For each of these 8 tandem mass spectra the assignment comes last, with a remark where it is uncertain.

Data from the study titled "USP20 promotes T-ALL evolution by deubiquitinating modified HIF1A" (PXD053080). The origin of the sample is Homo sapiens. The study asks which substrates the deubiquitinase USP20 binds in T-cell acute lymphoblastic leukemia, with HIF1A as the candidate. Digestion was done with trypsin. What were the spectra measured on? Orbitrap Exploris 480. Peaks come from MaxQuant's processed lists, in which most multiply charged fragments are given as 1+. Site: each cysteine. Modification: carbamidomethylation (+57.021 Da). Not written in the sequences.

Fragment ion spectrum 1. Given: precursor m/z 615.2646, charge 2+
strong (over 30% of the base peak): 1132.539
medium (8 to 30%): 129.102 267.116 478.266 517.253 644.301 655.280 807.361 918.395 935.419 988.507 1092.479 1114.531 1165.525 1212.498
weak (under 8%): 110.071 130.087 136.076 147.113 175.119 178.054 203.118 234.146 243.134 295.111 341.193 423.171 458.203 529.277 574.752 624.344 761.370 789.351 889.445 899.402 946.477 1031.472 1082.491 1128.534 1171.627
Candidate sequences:
- CDGDASPPSPAR [0.60]
Ions assigned: 175.119 y1; 624.344 y6

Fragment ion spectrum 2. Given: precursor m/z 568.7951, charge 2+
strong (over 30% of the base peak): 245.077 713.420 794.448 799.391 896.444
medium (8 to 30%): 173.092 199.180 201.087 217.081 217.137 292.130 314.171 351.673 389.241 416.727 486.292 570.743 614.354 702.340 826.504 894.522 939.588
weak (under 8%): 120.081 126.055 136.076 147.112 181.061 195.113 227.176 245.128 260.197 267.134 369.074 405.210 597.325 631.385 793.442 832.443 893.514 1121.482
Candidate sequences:
- DEVYQILEK [0.90]
Ions assigned: 136.076 imm. Y; 147.112 y1; 217.081 a2; 245.077 b2; 389.241 y3; 793.442 y6

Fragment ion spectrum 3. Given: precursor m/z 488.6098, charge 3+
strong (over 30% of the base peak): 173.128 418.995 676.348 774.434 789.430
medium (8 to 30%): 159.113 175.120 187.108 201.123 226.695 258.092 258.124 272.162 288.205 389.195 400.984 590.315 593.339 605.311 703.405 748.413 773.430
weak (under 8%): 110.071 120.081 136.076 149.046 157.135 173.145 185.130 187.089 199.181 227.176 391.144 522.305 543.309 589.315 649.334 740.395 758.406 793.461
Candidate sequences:
- RLCLQSIAFISR [0.90]
Ions assigned: 120.081 imm. F; 175.120 y1; 272.162 b4^2; 522.305 y4; 543.309 b4; 589.315 y10-17^2; 593.339 y5; 740.395 b6-18; 758.406 b6; 793.461 y7

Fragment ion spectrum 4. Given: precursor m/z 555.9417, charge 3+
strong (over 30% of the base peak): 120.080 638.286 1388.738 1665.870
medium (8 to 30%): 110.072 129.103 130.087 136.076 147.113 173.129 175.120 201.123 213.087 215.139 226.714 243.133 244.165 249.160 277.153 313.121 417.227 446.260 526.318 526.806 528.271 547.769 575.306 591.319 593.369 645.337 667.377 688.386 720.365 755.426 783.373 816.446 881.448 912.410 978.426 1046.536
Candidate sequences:
- SGEHLNPDQLEAVEK [0.90]
Ions assigned: 110.072 imm. H; 129.103 y1-18; 130.087 y1-17; 147.113 y1; 446.260 y4; 575.306 y5; 638.286 b6; 688.386 y6; 816.446 y7; 978.426 b9

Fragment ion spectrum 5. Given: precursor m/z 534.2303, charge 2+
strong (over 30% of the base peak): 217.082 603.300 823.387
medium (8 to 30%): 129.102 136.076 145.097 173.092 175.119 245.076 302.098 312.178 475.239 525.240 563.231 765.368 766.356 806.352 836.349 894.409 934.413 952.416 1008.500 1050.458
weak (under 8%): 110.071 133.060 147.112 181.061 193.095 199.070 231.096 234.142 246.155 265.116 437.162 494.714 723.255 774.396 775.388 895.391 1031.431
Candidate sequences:
- DEGYQYHR [0.99]
Ions assigned: 110.071 imm. H; 136.076 imm. Y; 175.119 y1; 217.082 a2; 245.076 b2; 302.098 b3; 312.178 y2; 475.239 y3; 603.300 y4; 766.356 y5; 806.352 y6-17; 823.387 y6; 934.413 y7-18; 952.416 y7

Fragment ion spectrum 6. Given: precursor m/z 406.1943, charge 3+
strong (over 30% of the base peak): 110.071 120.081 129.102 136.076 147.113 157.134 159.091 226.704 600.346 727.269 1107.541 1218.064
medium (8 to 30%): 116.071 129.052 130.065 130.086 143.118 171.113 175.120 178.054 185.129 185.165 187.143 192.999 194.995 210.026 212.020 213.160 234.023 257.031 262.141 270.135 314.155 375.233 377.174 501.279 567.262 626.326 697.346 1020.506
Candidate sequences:
- RGESHWWMK [0.90]
Ions assigned: 110.071 imm. H; 129.102 y1-18; 130.086 y1-17; 147.113 y1; 159.091 imm. W; 377.174 b6^2; 567.262 b5

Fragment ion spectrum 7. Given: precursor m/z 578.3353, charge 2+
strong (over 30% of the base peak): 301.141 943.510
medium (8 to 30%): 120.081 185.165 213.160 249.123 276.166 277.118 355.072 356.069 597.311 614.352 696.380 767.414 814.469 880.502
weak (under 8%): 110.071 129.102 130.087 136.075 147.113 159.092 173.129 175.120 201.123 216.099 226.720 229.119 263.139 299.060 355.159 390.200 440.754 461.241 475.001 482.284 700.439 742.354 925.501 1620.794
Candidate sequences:
- LVESLPQEIK [0.90]
Ions assigned: 129.102 y1-18; 130.087 y1-17; 147.113 y1; 185.165 a2; 213.160 b2; 355.159 int. PQE; 614.352 y5; 814.469 y7; 925.501 y8-18; 943.510 y8

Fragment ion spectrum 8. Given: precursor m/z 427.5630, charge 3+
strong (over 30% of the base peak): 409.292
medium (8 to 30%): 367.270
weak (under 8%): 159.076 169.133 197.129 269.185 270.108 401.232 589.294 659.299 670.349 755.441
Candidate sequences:
- RMLPPPPMWR [0.60]
Ions assigned: 401.232 b3; 589.294 y4